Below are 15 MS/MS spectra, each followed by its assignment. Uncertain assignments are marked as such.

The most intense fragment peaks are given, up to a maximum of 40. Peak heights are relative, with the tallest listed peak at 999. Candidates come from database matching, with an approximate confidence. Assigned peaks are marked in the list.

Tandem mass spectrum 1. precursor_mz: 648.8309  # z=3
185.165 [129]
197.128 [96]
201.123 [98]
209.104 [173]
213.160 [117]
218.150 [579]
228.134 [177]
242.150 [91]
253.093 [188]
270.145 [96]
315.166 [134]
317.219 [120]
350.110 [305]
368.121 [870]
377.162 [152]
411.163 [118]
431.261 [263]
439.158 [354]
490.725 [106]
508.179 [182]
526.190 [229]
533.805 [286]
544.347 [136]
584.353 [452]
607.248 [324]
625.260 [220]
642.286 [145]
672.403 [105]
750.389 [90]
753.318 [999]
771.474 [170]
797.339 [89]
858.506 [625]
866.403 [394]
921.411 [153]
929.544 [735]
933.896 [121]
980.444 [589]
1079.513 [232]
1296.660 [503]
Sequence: none found
Measured neutral mass: 1943.471 Da

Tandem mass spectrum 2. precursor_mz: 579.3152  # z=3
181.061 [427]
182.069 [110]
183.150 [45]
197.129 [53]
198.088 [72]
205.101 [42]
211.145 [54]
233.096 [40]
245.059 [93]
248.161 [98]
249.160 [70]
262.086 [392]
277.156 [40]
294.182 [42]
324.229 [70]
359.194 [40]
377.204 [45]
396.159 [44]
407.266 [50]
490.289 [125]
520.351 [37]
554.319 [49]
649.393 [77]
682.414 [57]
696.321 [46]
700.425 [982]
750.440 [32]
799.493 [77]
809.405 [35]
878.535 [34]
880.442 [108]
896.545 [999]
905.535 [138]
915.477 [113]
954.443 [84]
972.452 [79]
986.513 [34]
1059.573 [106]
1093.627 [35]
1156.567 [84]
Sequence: no confident match
Measured neutral mass: 1734.924 Da

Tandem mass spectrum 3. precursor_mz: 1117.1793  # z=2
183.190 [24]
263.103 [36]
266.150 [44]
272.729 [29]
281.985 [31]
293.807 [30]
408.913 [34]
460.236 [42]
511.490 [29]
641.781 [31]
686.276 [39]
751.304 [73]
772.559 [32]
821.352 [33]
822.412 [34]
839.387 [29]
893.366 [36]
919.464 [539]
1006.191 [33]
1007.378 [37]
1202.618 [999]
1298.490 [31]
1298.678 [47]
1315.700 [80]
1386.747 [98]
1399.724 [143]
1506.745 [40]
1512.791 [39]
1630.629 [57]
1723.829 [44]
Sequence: unknown
Measured neutral mass: 2232.344 Da

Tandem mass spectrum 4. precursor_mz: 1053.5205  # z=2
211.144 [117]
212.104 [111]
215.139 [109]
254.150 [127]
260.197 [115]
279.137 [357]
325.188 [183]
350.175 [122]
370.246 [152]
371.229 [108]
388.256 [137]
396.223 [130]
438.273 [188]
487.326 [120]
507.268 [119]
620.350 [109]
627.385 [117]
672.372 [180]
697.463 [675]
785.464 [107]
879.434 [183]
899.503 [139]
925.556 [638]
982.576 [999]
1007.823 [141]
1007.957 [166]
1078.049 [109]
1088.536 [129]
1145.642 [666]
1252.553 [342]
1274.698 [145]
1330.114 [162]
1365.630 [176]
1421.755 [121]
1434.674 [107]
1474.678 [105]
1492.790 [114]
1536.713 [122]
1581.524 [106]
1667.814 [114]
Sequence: not identified
Measured neutral mass: 2105.026 Da

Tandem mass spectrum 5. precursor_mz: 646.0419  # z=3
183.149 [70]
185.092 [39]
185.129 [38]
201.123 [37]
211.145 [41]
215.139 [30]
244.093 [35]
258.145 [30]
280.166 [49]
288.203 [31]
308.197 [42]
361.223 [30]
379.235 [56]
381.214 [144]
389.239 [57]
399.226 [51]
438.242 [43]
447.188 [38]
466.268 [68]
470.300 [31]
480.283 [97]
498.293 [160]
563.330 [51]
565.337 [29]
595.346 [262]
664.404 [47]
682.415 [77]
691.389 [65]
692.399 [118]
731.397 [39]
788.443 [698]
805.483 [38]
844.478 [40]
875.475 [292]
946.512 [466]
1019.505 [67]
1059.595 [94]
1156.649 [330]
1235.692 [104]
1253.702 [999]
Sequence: unidentified
Measured neutral mass: 1935.104 Da

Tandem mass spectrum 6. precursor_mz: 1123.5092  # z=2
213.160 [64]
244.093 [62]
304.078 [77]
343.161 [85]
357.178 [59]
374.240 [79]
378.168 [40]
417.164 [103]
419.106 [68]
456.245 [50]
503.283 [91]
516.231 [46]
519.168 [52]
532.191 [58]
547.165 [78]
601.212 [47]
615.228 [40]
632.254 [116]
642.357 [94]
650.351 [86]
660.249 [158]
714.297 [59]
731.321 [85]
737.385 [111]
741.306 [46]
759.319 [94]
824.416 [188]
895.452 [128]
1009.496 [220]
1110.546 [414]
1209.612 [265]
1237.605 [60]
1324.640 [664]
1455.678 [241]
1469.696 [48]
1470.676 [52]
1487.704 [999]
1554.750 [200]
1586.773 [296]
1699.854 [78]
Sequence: no peptide assigned
Measured neutral mass: 2245.004 Da

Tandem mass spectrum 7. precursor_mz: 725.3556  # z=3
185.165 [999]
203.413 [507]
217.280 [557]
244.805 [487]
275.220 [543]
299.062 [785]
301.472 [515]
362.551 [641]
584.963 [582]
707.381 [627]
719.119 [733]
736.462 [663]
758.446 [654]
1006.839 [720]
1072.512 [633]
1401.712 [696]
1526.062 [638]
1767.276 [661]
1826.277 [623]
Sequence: unidentified
Measured neutral mass: 2173.045 Da

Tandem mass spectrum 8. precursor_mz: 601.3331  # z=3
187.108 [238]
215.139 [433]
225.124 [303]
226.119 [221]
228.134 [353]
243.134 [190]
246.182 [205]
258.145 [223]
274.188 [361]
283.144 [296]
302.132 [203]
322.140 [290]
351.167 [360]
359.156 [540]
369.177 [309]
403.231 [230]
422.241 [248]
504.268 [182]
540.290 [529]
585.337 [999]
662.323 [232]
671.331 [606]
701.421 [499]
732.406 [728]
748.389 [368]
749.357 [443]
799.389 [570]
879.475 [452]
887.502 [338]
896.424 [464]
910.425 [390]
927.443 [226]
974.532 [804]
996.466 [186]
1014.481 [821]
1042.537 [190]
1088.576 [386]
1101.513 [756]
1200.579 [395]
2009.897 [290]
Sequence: not identified
Measured neutral mass: 1800.977 Da

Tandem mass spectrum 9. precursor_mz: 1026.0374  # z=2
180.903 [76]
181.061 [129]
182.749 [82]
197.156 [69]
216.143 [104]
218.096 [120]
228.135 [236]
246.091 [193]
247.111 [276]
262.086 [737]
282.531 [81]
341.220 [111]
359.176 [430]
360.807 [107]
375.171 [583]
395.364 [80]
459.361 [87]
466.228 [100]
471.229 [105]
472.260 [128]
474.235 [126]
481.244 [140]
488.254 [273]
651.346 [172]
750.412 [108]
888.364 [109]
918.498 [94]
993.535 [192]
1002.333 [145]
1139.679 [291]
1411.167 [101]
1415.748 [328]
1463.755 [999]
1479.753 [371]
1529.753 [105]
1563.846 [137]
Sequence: none found
Measured neutral mass: 2050.060 Da

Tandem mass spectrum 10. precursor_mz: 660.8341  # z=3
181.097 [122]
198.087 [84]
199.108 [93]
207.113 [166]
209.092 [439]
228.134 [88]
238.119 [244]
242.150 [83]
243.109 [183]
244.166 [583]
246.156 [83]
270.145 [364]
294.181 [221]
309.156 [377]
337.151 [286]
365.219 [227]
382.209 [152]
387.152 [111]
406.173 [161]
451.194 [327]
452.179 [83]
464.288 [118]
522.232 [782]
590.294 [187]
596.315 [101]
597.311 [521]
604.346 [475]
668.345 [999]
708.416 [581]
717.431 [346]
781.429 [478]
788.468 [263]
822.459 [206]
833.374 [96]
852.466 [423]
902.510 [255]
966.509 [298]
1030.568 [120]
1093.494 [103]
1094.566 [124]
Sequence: unknown
Measured neutral mass: 1979.480 Da

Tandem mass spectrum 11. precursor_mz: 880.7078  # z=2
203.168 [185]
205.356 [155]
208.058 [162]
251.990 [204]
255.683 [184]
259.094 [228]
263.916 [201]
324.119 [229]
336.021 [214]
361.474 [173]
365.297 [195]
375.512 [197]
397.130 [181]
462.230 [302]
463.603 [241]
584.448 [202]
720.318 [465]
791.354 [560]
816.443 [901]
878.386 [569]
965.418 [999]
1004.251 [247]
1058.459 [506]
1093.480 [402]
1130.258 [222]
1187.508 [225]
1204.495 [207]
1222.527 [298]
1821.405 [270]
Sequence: unidentified
Measured neutral mass: 1759.401 Da

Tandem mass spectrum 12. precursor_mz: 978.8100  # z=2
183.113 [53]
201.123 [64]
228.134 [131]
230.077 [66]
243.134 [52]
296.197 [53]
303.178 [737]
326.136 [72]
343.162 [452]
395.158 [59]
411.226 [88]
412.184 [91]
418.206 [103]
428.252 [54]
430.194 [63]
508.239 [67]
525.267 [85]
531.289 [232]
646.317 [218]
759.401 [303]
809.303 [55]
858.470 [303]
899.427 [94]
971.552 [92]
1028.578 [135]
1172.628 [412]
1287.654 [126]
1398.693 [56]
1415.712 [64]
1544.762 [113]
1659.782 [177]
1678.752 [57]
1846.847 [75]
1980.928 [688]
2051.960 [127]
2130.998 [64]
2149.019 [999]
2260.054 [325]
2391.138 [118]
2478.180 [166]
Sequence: no peptide assigned
Measured neutral mass: 1955.605 Da

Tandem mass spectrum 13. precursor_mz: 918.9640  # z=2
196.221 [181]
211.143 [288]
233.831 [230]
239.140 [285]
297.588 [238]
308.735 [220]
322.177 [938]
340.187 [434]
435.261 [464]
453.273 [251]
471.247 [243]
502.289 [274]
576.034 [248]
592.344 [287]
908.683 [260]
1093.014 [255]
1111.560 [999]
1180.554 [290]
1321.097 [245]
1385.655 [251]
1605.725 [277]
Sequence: no reliable match
Measured neutral mass: 1835.913 Da

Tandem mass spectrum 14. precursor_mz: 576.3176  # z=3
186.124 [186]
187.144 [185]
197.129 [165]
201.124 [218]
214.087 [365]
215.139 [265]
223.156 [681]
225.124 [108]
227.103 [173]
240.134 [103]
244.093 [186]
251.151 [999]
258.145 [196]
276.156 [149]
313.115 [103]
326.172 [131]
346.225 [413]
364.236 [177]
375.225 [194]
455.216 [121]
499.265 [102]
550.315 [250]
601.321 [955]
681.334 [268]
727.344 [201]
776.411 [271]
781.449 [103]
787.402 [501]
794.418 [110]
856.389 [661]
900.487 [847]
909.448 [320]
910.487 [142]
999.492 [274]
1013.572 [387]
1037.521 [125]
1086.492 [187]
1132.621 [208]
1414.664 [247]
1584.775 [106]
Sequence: unknown
Measured neutral mass: 1725.931 Da

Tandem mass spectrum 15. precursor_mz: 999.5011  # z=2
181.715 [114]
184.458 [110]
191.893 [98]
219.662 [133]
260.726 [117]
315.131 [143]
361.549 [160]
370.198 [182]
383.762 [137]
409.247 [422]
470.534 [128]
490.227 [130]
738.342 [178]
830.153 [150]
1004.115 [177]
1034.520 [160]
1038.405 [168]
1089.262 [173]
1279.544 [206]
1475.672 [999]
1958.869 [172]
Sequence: unknown
Measured neutral mass: 1996.988 Da

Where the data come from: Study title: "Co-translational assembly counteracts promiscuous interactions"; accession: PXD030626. Taxon: Saccharomyces cerevisiae. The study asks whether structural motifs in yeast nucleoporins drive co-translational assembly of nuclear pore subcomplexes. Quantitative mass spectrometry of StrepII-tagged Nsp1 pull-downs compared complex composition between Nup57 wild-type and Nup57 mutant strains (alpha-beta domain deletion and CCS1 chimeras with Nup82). Proteins were digested with trypsin. The data come from Orbitrap Fusion Lumos. The software merged each recognised isotope cluster into one peak at charge 1.